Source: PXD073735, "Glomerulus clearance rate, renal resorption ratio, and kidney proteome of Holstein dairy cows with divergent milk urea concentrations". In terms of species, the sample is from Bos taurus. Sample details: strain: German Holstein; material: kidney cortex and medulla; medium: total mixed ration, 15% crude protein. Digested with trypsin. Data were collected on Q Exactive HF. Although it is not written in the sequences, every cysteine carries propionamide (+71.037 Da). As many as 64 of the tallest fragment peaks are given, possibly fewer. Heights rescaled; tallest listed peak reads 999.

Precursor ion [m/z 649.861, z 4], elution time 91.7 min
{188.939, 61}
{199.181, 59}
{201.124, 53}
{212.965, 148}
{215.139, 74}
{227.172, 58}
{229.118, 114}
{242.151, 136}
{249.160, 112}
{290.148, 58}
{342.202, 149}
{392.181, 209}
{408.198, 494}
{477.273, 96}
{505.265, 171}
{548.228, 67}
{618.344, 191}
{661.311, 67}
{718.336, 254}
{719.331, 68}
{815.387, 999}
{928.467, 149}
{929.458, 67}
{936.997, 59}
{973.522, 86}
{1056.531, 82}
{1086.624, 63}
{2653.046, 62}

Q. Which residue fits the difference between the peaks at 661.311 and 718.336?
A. The separation is 57.025, consistent with glycine (G) at residue mass 57.021.

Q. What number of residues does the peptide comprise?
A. 22 amino acid residues.

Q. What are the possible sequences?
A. LYDIILQNLVELLQLPGLEEDR (near certain)

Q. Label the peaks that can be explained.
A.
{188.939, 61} unassigned
{199.181, 59} unassigned
{201.124, 53} internal DI-CO
{212.965, 148} unassigned
{215.139, 74} unassigned
{227.172, 58} unassigned
{229.118, 114} internal DI
{242.151, 136} internal LQ
{249.160, 112} a2
{290.148, 58} y2
{342.202, 149} internal DII
{392.181, 209} b3
{408.198, 494} y7++
{477.273, 96} a4
{505.265, 171} b4
{548.228, 67} y4
{618.344, 191} b5
{661.311, 67} y5
{718.336, 254} y6
{719.331, 68} unassigned
{815.387, 999} y7
{928.467, 149} y8
{929.458, 67} unassigned
{936.997, 59} unassigned
{973.522, 86} b8
{1056.531, 82} y9
{1086.624, 63} b9
{2653.046, 62} unassigned

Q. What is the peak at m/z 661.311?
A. m/z: 661.311 | Ion: y5 | Description: the last 5 residues (LEEDR), charge 1+

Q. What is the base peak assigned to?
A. m/z 815.387 is assigned as y7, that is, the last 7 residues (PGLEEDR), charge 1+.